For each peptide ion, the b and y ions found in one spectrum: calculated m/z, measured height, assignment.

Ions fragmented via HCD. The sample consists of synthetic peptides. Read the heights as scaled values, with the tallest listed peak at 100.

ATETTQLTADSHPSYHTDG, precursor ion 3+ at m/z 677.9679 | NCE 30
173.092 68 b2
292.114 13 y3
403.182 19 b4
429.173 24 y4
500.710 10 y9++
504.230 8 b5
558.223 14 y10++
593.742 20 y11++
644.265 56 y12++
700.807 65 y13++
764.837 20 y14++
776.321 100 y7
815.361 37 y15++
913.380 17 y8
930.406 19 y17++
1000.412 16 y9
1115.439 21 y10
1186.476 16 y11
1287.524 43 y12
1400.608 14 y13

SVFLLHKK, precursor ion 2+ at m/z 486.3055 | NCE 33
147.113 17 y1
187.108 54 b2
275.208 23 y2
319.721 5 y5++
334.176 20 b3
393.255 35 y6++
412.267 41 y3
442.789 4 y7++
447.260 5 b4
525.351 45 y4
638.435 41 y5
697.403 2 b6
785.503 100 y6
825.498 3 b7
884.572 2 y7

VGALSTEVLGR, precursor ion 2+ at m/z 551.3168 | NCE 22
157.097 13 b2
175.119 2 y1
228.134 44 b3
232.140 18 y2
341.218 32 b4
345.224 12 y3
428.250 10 b5
437.753 7 y8++
444.293 13 y4
473.272 12 y9++
501.783 7 y10++
529.298 3 b6
573.336 19 y5
658.341 5 b7
674.383 39 y6
757.409 5 b8
761.415 100 y7
870.493 6 b9
874.499 25 y8
945.536 9 y9
1002.558 16 y10

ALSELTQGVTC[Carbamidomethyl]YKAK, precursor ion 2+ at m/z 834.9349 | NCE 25
147.113 7 y1
185.128 11 b2
218.150 23 y2
272.160 7 b3
346.245 11 y3
401.203 24 b4
514.287 11 b5
578.295 6 y10++
615.335 11 b6
634.837 9 y11++
669.339 11 y5
699.358 8 y12++
742.874 99 y13++
770.387 47 y6
869.455 11 y7
899.483 8 b9
926.476 73 y8
1054.535 38 y9
1155.583 100 y10
1323.625 8 b12
1397.709 7 y12
1484.741 20 y13

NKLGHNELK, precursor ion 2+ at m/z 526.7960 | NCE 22
147.113 17 y1
243.145 52 b2
260.197 46 y2
356.229 37 b3
389.239 2 y3
397.201 2 b7++
413.251 6 b4
453.743 17 b8++
469.775 19 y8++
503.282 7 y4
550.310 9 b5
640.341 10 y5
664.353 4 b6
697.363 73 y6
793.395 41 b7
810.447 100 y7
906.479 21 b8

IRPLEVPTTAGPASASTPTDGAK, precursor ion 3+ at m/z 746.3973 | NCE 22
270.192 4 b2
275.171 2 y3
390.198 1 y4
504.298 5 b9++
539.816 16 b10++
551.772 100 y12++
568.327 41 b11++
580.283 46 y13++
588.299 26 y6
609.372 4 b5
615.802 9 y14++
616.854 9 b12++
652.372 33 b13++
666.326 6 y15++
689.346 19 y7
695.888 40 b14++
708.440 34 b6
731.407 25 b15++
765.376 28 y17++
774.923 16 b16++
776.378 61 y8
814.910 2 y18++
825.446 10 b17++
847.416 35 y9
906.541 7 b8
934.448 40 y10
982.010 2 b20++
984.500 2 y21++
1005.485 6 y11
1007.588 9 b9
1078.625 32 b10
1102.537 41 y12
1135.647 62 b11
1159.559 29 y13
1230.596 5 y14

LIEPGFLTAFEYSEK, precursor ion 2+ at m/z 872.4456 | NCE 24
227.175 27 b2
356.218 14 b3
363.187 3 y3
526.251 4 y4
655.293 3 y5
657.361 4 b6
694.840 100 y12++
759.362 18 y13++
770.445 2 b7
802.362 6 y6
873.399 9 y7
974.447 18 y8
1087.531 12 y9
1234.599 3 y10
1291.620 4 y11
1388.673 42 y12
1517.716 7 y13

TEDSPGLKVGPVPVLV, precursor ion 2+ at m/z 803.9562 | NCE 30
118.086 2 y1
231.098 48 b2
231.170 74 y2
330.239 2 y3
346.124 29 b3
427.292 100 y4
433.157 30 b4
530.209 6 b5
541.280 3 b11++
587.231 3 b6
587.882 3 y12++
590.814 11 b12++
623.413 4 y6
639.340 29 b13++
688.875 14 b14++
700.315 19 b7
745.417 3 b15++
779.503 3 y8
828.410 6 b8
907.598 8 y9
927.478 15 b9
984.500 7 b10
1077.703 3 y11
1081.552 3 b11
1174.756 25 y12
1180.621 63 b12
1261.788 4 y13
1376.742 23 b14

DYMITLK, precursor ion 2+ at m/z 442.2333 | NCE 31
147.113 25 y1
260.197 26 y2
279.098 28 b2
361.245 43 y3
410.138 4 b3
474.329 44 y4
605.369 100 y5
768.432 3 y6

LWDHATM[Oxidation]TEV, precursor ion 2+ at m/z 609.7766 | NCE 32
118.086 84 y1
300.171 41 b2
348.177 12 y3
415.198 15 b3
436.192 37 b7++
486.716 34 b8++
552.257 40 b4
623.294 87 b5
724.341 84 b6
871.377 100 b7
972.424 81 b8
1101.467 35 b9

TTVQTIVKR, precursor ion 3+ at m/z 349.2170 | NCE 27
175.119 9 y1
201.645 2 y3++
203.103 19 b2
258.187 2 y4++
303.214 15 y2
308.711 5 y5++
372.740 29 y6++
402.282 41 y3
422.274 44 y7++
430.230 2 b4
472.798 19 y8++
515.366 25 y4
616.414 100 y5
744.473 60 y6
843.541 2 y7

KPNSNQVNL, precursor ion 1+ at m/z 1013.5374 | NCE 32
226.155 12 b2
340.198 22 b3
427.230 19 b4
669.331 56 b6
768.400 100 b7
882.443 36 b8
885.442 39 y8

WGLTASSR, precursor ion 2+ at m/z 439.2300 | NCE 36
175.119 21 y1
244.108 28 b2
262.151 6 y2
349.183 16 y3
357.192 2 b3
420.220 31 y4
521.268 73 y5
634.352 32 y6
691.373 100 y7